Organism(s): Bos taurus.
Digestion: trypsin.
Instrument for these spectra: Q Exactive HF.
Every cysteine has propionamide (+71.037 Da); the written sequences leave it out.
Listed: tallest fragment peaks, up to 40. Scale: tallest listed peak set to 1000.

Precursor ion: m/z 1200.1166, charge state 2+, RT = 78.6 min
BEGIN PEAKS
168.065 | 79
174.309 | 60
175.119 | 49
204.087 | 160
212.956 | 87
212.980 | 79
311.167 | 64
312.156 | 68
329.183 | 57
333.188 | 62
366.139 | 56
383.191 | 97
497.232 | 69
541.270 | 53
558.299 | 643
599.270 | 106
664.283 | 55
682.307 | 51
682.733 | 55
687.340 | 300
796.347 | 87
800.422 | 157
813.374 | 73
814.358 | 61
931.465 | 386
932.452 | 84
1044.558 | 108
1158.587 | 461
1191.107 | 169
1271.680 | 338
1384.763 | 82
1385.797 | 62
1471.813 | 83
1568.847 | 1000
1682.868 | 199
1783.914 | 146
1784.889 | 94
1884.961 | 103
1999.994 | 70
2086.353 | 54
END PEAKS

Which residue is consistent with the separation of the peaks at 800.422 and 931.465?
Observed difference: 131.043. Matching residue: methionine (M). Residue mass: 131.040.

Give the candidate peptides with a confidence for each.
1. QSLADTTNPSLINIMIEPQGTR 99%

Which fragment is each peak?
- y1, 175.119
- y3, 333.188
- y5, 558.299
- y6, 687.340
- y7, 800.422
- y8, 931.465
- y9, 1044.558
- y10, 1158.587
- y11, 1271.680
- y12, 1384.763
- y13, 1471.813
- y14, 1568.847
- y15, 1682.868
- y16, 1783.914
- y17, 1884.961
- y18, 1999.994
- b3, 329.183
- y5-NH3, 541.270
- b3-H2O, 311.167
- b3-NH3, 312.156
- b4-NH3, 383.191
- b5-H2O, 497.232
- b6-NH3, 599.270
- b8-H2O, 813.374
- b8-NH3, 814.358
- precursor-H2O++, 1191.107

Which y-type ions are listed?
y1, y3, y5, y6, y7, y8, y9, y10, y11, y12, y13, y14, y15, y16, y17 and y18.

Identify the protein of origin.
2-hydroxyacyl-CoA lyase 1 (HACL1, F1MVP8), residues 547 to 568.

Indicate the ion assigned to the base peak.
You are looking at y14 at m/z 1568.847, which corresponds to the last 14 residues (PSLINIMIEPQGTR), charge 1+.